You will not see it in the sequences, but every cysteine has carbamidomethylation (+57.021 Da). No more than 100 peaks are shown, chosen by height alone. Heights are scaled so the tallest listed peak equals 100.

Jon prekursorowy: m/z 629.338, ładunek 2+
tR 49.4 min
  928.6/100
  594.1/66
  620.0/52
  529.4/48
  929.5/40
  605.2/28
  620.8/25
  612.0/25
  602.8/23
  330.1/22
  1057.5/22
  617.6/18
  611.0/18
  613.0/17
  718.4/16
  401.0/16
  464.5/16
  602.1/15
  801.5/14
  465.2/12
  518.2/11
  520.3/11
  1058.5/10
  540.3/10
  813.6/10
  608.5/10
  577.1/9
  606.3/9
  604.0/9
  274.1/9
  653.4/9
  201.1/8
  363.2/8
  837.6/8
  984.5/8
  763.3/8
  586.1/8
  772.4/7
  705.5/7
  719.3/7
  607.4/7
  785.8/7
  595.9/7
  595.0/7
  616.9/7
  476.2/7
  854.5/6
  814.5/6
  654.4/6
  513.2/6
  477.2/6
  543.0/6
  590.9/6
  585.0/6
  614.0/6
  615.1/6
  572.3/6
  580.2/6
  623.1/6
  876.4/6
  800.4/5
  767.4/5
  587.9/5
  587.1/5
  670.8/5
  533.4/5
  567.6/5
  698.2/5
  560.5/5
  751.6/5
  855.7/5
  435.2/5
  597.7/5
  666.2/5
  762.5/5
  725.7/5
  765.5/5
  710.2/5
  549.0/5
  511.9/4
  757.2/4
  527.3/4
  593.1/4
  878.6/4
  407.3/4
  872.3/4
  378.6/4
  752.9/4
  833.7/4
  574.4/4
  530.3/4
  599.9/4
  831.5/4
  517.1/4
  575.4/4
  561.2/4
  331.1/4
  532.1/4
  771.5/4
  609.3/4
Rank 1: SIEPILSEDVR
Estimated probability: 99%
Chemical formula: C54H92N14O20
Residues the ladder does not order: S1-I2, E8-D9, V10-R11
Identified fragments:
928.6,y8
620.0,precursor-H2O 2+
529.4,y9 2+
929.5,y8 isotope
605.2,y5
330.1,b3
1057.5,y9
718.4,y6
518.2,y4
1058.5,y9 isotope
540.3,b5
606.3,y5 isotope
274.1,y2
653.4,b6
201.1,b2
984.5,b9
719.3,y6 isotope
831.5,y7

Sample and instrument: Digestion protease: trypsin. Fragmentation technique: CID. Fragment m/z values are accurate only to about 0.5.